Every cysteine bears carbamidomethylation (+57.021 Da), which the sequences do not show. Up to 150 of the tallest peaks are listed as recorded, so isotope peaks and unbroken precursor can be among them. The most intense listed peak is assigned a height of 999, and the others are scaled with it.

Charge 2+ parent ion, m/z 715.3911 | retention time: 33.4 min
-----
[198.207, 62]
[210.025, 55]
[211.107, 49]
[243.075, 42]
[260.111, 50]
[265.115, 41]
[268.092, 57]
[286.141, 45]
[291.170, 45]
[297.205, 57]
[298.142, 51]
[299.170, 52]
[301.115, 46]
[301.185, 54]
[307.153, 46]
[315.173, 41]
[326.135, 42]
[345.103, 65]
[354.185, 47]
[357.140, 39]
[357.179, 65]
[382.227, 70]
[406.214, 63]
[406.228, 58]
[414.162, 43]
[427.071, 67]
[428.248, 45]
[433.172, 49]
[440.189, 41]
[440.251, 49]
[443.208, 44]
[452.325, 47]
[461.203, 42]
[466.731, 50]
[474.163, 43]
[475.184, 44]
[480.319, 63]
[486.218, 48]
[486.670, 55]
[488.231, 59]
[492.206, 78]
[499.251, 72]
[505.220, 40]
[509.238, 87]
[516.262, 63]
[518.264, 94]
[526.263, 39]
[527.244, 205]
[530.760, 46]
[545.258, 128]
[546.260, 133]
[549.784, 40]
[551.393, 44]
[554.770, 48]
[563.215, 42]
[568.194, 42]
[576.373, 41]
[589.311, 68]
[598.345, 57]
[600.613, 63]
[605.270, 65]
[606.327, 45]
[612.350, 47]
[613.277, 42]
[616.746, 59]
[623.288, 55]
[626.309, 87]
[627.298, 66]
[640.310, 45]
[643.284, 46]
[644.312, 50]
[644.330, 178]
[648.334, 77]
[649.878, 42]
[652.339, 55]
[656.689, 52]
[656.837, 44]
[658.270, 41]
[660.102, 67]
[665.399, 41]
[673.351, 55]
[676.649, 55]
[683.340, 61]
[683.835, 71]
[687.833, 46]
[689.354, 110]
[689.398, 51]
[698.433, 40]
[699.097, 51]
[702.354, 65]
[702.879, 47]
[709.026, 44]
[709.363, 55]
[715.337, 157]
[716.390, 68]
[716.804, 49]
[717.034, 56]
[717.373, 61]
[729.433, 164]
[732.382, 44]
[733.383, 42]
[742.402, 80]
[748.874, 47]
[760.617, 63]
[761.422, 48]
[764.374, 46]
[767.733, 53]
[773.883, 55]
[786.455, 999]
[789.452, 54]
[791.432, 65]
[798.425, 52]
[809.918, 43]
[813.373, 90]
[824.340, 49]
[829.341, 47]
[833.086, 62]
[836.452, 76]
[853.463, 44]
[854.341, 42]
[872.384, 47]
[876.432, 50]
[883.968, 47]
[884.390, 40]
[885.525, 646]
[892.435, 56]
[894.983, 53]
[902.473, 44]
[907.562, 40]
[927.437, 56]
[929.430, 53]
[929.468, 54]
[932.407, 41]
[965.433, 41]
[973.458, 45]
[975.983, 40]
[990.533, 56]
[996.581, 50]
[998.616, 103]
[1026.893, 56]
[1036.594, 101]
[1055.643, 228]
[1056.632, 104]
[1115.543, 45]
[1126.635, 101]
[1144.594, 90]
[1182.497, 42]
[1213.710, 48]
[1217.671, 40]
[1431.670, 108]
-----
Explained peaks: y7 (786.455), y8 (885.525), y10 (1055.643), b6-H2O (527.244), b7 (644.330), y6 (729.433), b6 (545.258), y9 (998.616), b7-H2O (626.309), y3 (406.214), b8-H2O (683.340), y12-H2O(2+) (598.345), y12 (1213.710), b5-H2O (414.162), b4-H2O (357.140)
Best hit: DTSAGLVGPLLVCK
Probability: 0.99
Mods: only the fixed ones | Calculated monoisotopic mass: 1428.7647 Da | Intensity explained: 29% | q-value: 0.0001 | Protein's organism: Mus musculus | Measured neutral mass: 1428.768 Da | Order not fixed by the main ion series: D1-T2, S3-A4, P9-L11, V12-K14

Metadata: organism=Mus musculus. Conditions of this sample: material: bone marrow myeloma cells; treatment: immunoprecipitation with anti-YBX1 antibody; extract: YBX1 immunoprecipitate, in-gel trypsin digest. Proteolytic enzyme: trypsin. The instrument was Q Exactive HF, and the fragmentation method was CID.